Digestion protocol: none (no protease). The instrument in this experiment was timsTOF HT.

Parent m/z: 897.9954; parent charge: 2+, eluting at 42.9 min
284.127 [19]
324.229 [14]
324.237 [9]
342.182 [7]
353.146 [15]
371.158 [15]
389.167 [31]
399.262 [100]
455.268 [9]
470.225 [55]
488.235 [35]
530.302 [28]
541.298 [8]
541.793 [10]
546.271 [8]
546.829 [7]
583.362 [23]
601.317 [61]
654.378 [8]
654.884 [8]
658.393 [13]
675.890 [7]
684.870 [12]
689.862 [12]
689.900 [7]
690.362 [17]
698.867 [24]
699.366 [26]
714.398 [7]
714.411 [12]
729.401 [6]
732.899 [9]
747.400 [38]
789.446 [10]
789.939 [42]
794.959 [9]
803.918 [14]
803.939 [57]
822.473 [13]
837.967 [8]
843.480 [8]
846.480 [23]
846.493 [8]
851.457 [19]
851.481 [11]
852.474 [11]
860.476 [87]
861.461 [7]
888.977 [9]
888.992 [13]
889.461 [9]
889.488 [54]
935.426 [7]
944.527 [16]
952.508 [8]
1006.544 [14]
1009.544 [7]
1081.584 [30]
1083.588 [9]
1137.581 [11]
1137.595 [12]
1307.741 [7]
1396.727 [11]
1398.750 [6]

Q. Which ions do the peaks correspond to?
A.
  399.262 y4
  530.302 y5 +M
  658.393 y6 +K
  843.480 y8 +GQ
  944.527 y9 +T
  1081.584 y10 +H
  541.298 y10^2+
  1307.741 y12 +LL
  654.378 y12^2+
  389.167 b4
  488.235 b5 +V
  601.317 b6 +L
  714.398 b7 +L
  851.457 b8 +H
  952.508 b9 +T
  1009.544 b10 +G
  1137.595 b11 +Q
  1396.727 b13 +KM
  698.867 b13^2+
  747.400 b14^2+ +P
  803.939 b15^2+ +L
  860.476 b16^2+ +I
  284.127 b3-H2O
  371.158 b4-H2O
  470.225 b5-H2O
  689.862 b13-H2O^2+
  690.362 b13-NH3^2+
  851.481 b16-H2O^2+
  888.992 precursor-H2O^2+
  889.488 precursor-NH3^2+
  324.229 internal-PLI
  342.182 internal-MPL
  455.268 internal-MPLI
  654.884 y12^2+ isotope
  699.366 b13^2+ isotope

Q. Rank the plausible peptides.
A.
1. [Acetyl]-TASSVLLHTGQKMPLIG	0.99

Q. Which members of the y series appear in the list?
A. y4, y5, y6, y8, y9, y10 and y12.

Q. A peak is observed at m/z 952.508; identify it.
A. The signal at m/z 952.508 is annotated b9: the first 9 residues (TASSVLLHT), charge 1+.